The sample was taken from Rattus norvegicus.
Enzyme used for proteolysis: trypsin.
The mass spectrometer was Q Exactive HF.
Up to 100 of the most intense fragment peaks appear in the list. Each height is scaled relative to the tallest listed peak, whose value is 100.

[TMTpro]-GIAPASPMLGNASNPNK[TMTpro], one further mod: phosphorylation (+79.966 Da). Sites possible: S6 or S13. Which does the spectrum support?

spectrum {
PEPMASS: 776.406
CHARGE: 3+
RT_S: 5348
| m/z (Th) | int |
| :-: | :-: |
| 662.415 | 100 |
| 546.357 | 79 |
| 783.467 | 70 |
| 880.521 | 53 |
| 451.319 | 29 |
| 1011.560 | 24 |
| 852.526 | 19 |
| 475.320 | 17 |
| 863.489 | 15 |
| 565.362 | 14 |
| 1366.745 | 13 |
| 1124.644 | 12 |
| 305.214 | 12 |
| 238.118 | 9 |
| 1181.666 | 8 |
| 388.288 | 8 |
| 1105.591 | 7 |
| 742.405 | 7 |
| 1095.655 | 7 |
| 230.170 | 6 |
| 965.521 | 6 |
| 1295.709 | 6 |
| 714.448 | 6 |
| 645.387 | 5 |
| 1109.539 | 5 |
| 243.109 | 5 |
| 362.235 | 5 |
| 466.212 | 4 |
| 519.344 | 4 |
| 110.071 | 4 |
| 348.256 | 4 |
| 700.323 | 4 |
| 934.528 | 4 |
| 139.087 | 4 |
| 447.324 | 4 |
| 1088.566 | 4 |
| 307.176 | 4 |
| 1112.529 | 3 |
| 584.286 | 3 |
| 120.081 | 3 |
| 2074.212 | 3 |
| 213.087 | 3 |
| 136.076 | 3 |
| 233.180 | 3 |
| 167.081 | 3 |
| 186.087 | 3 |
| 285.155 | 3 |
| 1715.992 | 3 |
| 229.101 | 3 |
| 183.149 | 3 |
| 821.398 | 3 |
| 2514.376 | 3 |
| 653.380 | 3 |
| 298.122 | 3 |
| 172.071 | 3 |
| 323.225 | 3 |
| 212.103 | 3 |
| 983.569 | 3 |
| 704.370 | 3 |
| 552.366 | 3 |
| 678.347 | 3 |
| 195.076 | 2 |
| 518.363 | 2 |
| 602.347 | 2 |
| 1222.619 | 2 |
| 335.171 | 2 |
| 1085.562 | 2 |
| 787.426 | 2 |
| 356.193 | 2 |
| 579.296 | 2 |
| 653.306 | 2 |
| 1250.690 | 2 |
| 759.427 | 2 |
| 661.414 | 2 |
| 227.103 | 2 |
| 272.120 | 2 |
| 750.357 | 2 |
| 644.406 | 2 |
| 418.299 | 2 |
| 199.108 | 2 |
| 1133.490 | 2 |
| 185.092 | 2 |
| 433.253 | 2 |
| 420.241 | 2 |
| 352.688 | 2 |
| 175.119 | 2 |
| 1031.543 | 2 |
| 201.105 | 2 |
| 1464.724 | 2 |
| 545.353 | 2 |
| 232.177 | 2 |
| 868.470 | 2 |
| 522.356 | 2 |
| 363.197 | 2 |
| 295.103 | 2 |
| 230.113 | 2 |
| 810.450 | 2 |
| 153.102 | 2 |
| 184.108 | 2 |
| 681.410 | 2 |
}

[TMTpro]-GIAPAS[Phospho]PMLGNASNPNK[TMTpro], with S6 as the site. The fragment evidence, y5 at 863.489, y8 at 1105.591 and b8 at 1109.539, agrees with S6 but not with S13.

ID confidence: 99%
Labelled peaks: 451.319 y1, 565.362 y2, 662.415 y3, 863.489 y5, 934.528 y6, 1105.591 y8, 362.235 b1, 475.320 b2, 546.357 b3, 714.448 b5, 1109.539 b8, 1222.619 b9, 1464.724 b12, 644.406 y3-18, 645.387 y3-17, 759.427 y4-17, 1031.543 y7-17, 1088.566 y8-17, 783.467 b6-98, 880.521 b7-98, 1011.560 b8-98, 1124.644 b9-98, 1181.666 b10-98, 1295.709 b11-98, 1366.745 b12-98, 447.324 a2, 518.363 a3, 172.071 GN internal, 184.108 NP-28 internal, 186.087 NA internal, 201.105 PM-28 internal, 212.103 NP internal, 229.101 PM internal, 243.109 GNA internal, 285.155 LGN internal, 356.193 LGNA internal, 584.286 PMLGNA internal, 305.214 tag ion